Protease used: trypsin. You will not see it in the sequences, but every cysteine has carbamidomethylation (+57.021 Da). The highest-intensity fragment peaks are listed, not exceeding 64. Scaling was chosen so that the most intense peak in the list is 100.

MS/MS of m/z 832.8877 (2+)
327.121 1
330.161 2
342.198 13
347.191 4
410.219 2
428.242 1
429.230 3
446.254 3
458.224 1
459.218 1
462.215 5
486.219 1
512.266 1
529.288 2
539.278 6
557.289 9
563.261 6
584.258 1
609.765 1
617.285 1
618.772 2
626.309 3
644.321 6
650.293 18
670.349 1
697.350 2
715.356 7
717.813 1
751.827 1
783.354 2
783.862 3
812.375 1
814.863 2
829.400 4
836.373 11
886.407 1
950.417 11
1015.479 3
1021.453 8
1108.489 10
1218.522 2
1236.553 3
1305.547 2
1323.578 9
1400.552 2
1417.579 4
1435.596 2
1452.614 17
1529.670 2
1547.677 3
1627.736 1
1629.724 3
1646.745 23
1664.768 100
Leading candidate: VLESQSANWSTDEAK
ID confidence: confident
Mods: none
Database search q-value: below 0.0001
Observed mass: 1663.761 Da
Peak identities: 347.191 y3+ | 462.215 y4+ | 563.261 y5+ | 650.293 y6+ | 836.373 y7+ | 950.417 y8+ | 1021.453 y9+ | 1108.489 y10+ | 1236.553 y11+ | 618.772 y11++ | 1323.578 y12+ | 1452.614 y13+ | 783.354 y14++ | 342.198 b3+ | 429.230 b4+ | 557.289 b5+ | 644.321 b6+ | 715.356 b7+ | 829.400 b8+ | 1015.479 b9+ | 330.161 y3-NH3+ | 1218.522 y11-H2O+ | 609.765 y11-H2O++ | 1305.547 y12-H2O+ | 1435.596 y13-NH3+ | 717.813 y13-H2O++ | 1547.677 y14-H2O+ | 539.278 b5-H2O+ | 626.309 b6-H2O+ | 697.350 b7-H2O+ | 812.375 b8-NH3+ | 1664.768 p+ | 458.224 LESQ internal | 783.862 y14++ M+1